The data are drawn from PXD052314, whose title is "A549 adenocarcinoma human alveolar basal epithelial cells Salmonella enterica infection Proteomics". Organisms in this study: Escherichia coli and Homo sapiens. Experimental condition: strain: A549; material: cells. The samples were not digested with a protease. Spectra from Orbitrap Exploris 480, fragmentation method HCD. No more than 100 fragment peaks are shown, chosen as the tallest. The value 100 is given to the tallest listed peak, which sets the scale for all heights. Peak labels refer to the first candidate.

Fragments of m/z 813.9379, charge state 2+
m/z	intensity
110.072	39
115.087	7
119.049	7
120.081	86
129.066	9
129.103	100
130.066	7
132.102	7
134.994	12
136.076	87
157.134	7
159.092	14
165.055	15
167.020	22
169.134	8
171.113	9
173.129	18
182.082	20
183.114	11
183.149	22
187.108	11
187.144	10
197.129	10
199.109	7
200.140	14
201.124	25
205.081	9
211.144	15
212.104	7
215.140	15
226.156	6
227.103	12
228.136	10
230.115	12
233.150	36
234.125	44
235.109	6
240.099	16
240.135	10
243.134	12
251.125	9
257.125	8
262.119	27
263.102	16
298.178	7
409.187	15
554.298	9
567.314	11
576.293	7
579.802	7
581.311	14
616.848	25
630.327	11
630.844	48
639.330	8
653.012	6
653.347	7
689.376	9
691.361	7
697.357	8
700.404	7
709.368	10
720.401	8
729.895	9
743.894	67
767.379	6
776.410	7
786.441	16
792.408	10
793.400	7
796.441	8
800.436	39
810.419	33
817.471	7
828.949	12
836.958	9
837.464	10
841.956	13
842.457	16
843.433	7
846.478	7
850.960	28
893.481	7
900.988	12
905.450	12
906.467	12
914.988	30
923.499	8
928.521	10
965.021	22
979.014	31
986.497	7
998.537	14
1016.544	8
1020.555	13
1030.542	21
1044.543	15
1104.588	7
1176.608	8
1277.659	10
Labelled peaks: 132.10 (y1 +L), 233.15 (y2 +T), 817.47 (y8), 262.12 (b2 +NF), 409.19 (b3 +F), 709.37 (b6 +TKA), 810.42 (b7 +T), 1020.56 (b9 +PL), 554.30 (b10 2+ +S), 215.14 (y2-H2O), 691.36 (b6-H2O), 792.41 (b7-H2O), 1176.61 (b11-H2O), 1277.66 (b12-H2O), 639.33 (b12-H2O 2+), 234.13 (a2), 298.18 (int(PLS)), 120.08 (Imm-F)
Putative peptide: NFFTKATPLSSTVTL [99%]
Calculated mass: 1625.8665 Da
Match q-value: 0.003
Protein match: Proliferating cell nuclear antigen (PCNA, P12004)
Residues: 213-227
Taxon: Homo sapiens
Measured neutral mass: 1625.861 Da
Order not fixed by the main ion series: N1-F2, T4-A6, P8-L9, S11-V13